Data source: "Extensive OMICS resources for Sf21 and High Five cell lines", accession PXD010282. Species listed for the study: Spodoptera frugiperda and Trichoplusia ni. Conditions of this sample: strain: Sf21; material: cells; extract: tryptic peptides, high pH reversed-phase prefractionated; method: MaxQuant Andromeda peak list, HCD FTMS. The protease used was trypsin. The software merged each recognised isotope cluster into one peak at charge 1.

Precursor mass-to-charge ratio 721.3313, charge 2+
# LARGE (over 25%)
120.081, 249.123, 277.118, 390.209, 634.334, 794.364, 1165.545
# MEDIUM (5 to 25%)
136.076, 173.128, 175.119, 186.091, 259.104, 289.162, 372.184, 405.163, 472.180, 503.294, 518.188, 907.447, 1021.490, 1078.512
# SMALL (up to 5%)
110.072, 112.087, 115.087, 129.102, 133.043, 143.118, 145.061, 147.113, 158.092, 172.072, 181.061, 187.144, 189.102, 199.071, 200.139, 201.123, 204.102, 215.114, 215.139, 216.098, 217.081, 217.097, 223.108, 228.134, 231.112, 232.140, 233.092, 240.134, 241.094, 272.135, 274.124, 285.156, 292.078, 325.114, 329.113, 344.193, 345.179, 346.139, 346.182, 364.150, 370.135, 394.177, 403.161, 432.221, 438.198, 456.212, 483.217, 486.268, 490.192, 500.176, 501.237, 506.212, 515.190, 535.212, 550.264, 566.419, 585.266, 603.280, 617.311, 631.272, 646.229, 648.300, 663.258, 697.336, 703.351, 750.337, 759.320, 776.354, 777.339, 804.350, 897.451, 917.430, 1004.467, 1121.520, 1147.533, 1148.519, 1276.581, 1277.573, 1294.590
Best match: FESGNLC(+57.02)MITGGR [99%]
Mods: carbamidomethylation on C7
Monoisotopic mass: 1440.6490 Da
Precursor error: -0.6 ppm
Bond coverage: 12 of 12
Stretches of unproven order: none
Matched peaks: 112.087 is immonium R-NH3, 120.081 is immonium F, 133.043 is immonium C(cam), 145.061 is int SG, 158.092 is y1-NH3, 172.072 is int GN, 175.119 is y1, 187.144 is int IT-CO, 199.071 is int ES-H2O, 200.139 is int NL-CO, 215.114 is y2-NH3, 215.139 is int IT, 216.098 is int TGG, 217.081 is int ES, 228.134 is int NL, 232.140 is y2, 241.094 is int SGN-H2O, 249.123 is a2, 259.104 is int SGN, 272.135 is y3-NH3, 274.124 is int LC(+57.02), 277.118 is b2, 285.156 is int GNL, 289.162 is y3, 292.078 is int C(+57.02)M, 346.139 is b3-H2O, 364.150 is b3, 390.209 is y4, 403.161 is b4-H2O, 405.163 is int LC(+57.02)M, 486.268 is y5-NH3, 503.294 is y5, 506.212 is int C(+57.02)MIT, 518.188 is b5-NH3, 535.212 is b5, 617.311 is y6-NH3, 631.272 is b6-NH3, 634.334 is y6, 648.300 is b6, 776.354 is y7-H2O, 777.339 is y7-NH3, 794.364 is y7, 907.447 is y8, 1004.467 is y9-NH3, 1021.490 is y9, 1078.512 is y10, 1147.533 is y11-H2O, 1148.519 is y11-NH3, 1165.545 is y11, 1276.581 is y12-H2O, 1277.573 is y12-H2O iso1, 1294.590 is y12